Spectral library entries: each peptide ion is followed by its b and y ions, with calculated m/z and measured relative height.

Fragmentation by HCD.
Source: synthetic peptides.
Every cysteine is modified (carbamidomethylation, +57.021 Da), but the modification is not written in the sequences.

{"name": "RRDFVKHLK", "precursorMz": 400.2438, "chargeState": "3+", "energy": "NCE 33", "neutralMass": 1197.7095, "peaks": [[147.113, 999, "y1"], [214.622, 883, "b3²⁺"], [260.197, 348, "y2"], [401.738, 597, "b6²⁺"], [470.267, 228, "b7²⁺"], [674.373, 428, "b5"], [802.468, 514, "b6"]]}

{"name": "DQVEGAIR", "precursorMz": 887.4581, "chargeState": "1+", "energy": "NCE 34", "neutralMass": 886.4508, "peaks": [[175.119, 465, "y1"], [244.093, 372, "b2"], [288.203, 46, "y2"], [343.161, 154, "b3"], [359.240, 27, "y3"], [416.262, 593, "y4"], [472.204, 47, "b4"], [529.225, 58, "b5"], [545.304, 33, "y5"], [600.262, 165, "b6"], [644.373, 37, "y6"], [713.346, 26, "b7"], [772.431, 999, "y7"]]}

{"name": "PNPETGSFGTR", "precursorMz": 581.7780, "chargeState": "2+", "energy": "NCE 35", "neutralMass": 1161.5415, "peaks": [[175.119, 245, "y1"], [212.103, 899, "b2"], [309.156, 37, "b3"], [333.188, 74, "y3"], [363.182, 52, "y7²⁺"], [438.198, 39, "b4"], [476.230, 458, "y9²⁺"], [480.257, 177, "y4"], [533.252, 28, "y10²⁺"], [539.246, 35, "b5"], [567.289, 92, "y5"], [624.310, 248, "y6"], [725.358, 453, "y7"], [854.400, 137, "y8"], [951.453, 999, "y9"], [1065.496, 100, "y10"]]}

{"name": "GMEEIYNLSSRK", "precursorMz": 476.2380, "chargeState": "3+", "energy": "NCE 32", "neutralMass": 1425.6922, "peaks": [[147.113, 523, "y1"], [189.069, 417, "b2"], [352.706, 133, "y6²⁺"], [390.246, 173, "y3"], [434.238, 451, "y7²⁺"], [477.278, 820, "y4"], [490.780, 342, "y8²⁺"], [555.301, 862, "y9²⁺"], [590.362, 574, "y5"], [619.822, 450, "y10²⁺"], [704.405, 879, "y6"], [867.468, 999, "y7"], [980.552, 137, "y8"]]}

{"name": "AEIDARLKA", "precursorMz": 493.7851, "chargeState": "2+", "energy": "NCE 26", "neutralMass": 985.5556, "peaks": [[201.087, 892, "b2"], [218.150, 49, "y2"], [279.690, 83, "y5²⁺"], [314.171, 73, "b3"], [393.745, 623, "y7²⁺"], [429.198, 79, "b4"], [449.261, 206, "b8²⁺"], [458.267, 332, "y8²⁺"], [558.372, 363, "y5"], [656.336, 43, "b6"], [673.399, 815, "y6"], [769.420, 121, "b7"], [786.483, 999, "y7"], [897.515, 58, "b8"], [915.526, 32, "y8"]]}

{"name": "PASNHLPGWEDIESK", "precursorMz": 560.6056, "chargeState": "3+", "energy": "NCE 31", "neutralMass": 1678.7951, "peaks": [[147.113, 76, "y1"], [169.097, 90, "b2"], [234.145, 227, "y2"], [254.119, 533, "b5²⁺"], [310.661, 278, "b6²⁺"], [359.188, 17, "b7²⁺"], [363.187, 53, "y3"], [370.172, 52, "b4"], [387.698, 20, "b8²⁺"], [453.714, 21, "y7²⁺"], [476.271, 92, "y4"], [480.738, 23, "b9²⁺"], [507.231, 760, "b5"], [530.751, 999, "y9²⁺"], [545.259, 37, "b10²⁺"], [587.293, 643, "y10²⁺"], [591.298, 109, "y5"], [602.773, 116, "b11²⁺"], [620.315, 377, "b6"], [659.315, 22, "b12²⁺"], [720.341, 124, "y6"], [756.360, 39, "y13²⁺"], [774.389, 37, "b8"], [791.878, 111, "y14²⁺"], [906.420, 93, "y7"], [960.469, 18, "b9"], [963.442, 159, "y8"], [1060.495, 676, "y9"]]}

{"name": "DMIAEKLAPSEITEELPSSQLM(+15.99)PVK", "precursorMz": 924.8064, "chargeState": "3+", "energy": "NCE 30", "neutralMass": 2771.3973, "peaks": [[147.113, 115, "y1"], [246.181, 20, "y2"], [247.075, 243, "b2"], [343.234, 318, "y3"], [431.196, 82, "b4"], [490.269, 111, "y4"], [501.768, 261, "y9²⁺"], [558.310, 55, "y10²⁺"], [560.238, 106, "b5"], [593.295, 72, "b11²⁺"], [603.353, 38, "y5"], [649.837, 36, "b12²⁺"], [688.333, 32, "b6"], [700.361, 109, "b13²⁺"], [801.417, 181, "b7"], [818.444, 89, "y7"], [829.403, 30, "b15²⁺"], [872.455, 567, "b8"], [905.476, 96, "y8"], [969.507, 41, "b9"], [986.501, 42, "y18²⁺"], [1002.529, 999, "y9"], [1056.539, 28, "b10"], [1115.613, 99, "y10"], [1185.582, 170, "b11"], [1244.656, 64, "y11"], [1298.666, 122, "b12"], [1399.714, 30, "b13"], [1657.799, 33, "b15"]]}

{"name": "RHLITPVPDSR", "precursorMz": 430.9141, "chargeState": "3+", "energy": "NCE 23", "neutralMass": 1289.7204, "peaks": [[175.119, 13, "y1"], [204.129, 36, "b3²⁺"], [237.619, 248, "y4²⁺"], [260.671, 127, "b4²⁺"], [262.151, 333, "y2"], [294.167, 53, "b2"], [311.195, 319, "b5²⁺"], [335.680, 215, "y6²⁺"], [359.722, 182, "b6²⁺"], [377.178, 11, "y3"], [386.203, 116, "y7²⁺"], [407.251, 139, "b3"], [409.256, 151, "b7²⁺"], [474.231, 999, "y4"], [520.335, 263, "b4"], [573.299, 63, "y5"], [621.383, 320, "b5"], [670.352, 500, "y6"], [771.400, 72, "y7"], [817.504, 87, "b7"]]}

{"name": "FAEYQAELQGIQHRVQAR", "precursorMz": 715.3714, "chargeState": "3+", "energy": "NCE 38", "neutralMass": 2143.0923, "peaks": [[175.119, 483, "y1"], [219.113, 974, "b2"], [246.156, 79, "y2"], [348.155, 379, "b3"], [374.215, 77, "y3"], [383.725, 62, "y6²⁺"], [447.754, 59, "y7²⁺"], [473.283, 178, "y4"], [504.297, 36, "y8²⁺"], [511.219, 30, "b4"], [532.807, 213, "y9²⁺"], [596.837, 216, "y10²⁺"], [629.384, 21, "y5"], [653.379, 520, "y11²⁺"], [717.900, 397, "y12²⁺"], [753.418, 999, "y13²⁺"], [817.448, 475, "y14²⁺"], [898.979, 443, "y15²⁺"], [963.501, 250, "y16²⁺"], [999.019, 104, "y17²⁺"], [1064.607, 21, "y9"], [1192.666, 22, "y10"], [1305.750, 23, "y11"]]}

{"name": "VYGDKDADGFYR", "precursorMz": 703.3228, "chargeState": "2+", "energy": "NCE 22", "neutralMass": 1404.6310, "peaks": [[175.119, 91, "y1"], [263.139, 250, "b2"], [435.187, 161, "b4"], [486.233, 164, "y8²⁺"], [542.272, 682, "y4"], [543.746, 102, "y9²⁺"], [563.282, 107, "b5"], [572.257, 999, "y10²⁺"], [653.789, 689, "y11²⁺"], [657.299, 101, "y5"], [678.309, 163, "b6"], [728.336, 214, "y6"], [749.346, 128, "b7"], [843.363, 460, "y7"], [864.373, 325, "b8"], [971.458, 122, "y8"], [1143.506, 412, "y10"]]}

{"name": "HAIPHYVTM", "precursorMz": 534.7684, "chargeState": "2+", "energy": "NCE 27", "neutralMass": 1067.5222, "peaks": [[150.058, 70, "y1"], [209.103, 143, "b2"], [251.106, 257, "y2"], [278.653, 415, "b5²⁺"], [322.187, 109, "b3"], [350.174, 396, "y3"], [360.185, 999, "b6²⁺"], [409.719, 667, "b7²⁺"], [419.240, 18, "b4"], [460.243, 274, "b8²⁺"], [513.238, 22, "y4"], [556.299, 296, "b5"], [650.297, 21, "y5"], [719.362, 119, "b6"], [818.431, 133, "b7"], [860.433, 81, "y7"], [931.471, 45, "y8"]]}

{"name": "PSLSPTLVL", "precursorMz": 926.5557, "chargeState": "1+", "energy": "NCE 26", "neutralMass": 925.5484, "peaks": [[298.176, 42, "b3"], [385.208, 269, "b4"], [482.261, 52, "b5"], [542.355, 707, "y5"], [583.309, 114, "b6"], [629.387, 129, "y6"], [696.393, 634, "b7"], [795.461, 999, "b8"]]}

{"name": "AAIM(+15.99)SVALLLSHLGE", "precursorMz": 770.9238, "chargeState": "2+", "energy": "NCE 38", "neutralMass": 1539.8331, "peaks": [[143.081, 208, "b2"], [148.060, 75, "y1"], [205.082, 86, "y2"], [256.166, 999, "b3"], [318.166, 100, "y3"], [403.201, 299, "b4"], [455.225, 821, "y4"], [490.233, 52, "b5"], [542.257, 550, "y5"], [589.301, 42, "b6"], [643.345, 9, "y12²⁺"], [655.341, 273, "y6"], [660.339, 48, "b7"], [768.425, 185, "y7"], [773.423, 23, "b8"], [881.509, 126, "y8"], [886.507, 32, "b9"], [952.546, 250, "y9"], [999.591, 10, "b10"], [1051.615, 60, "y10"], [1138.647, 138, "y11"], [1285.682, 35, "y12"]]}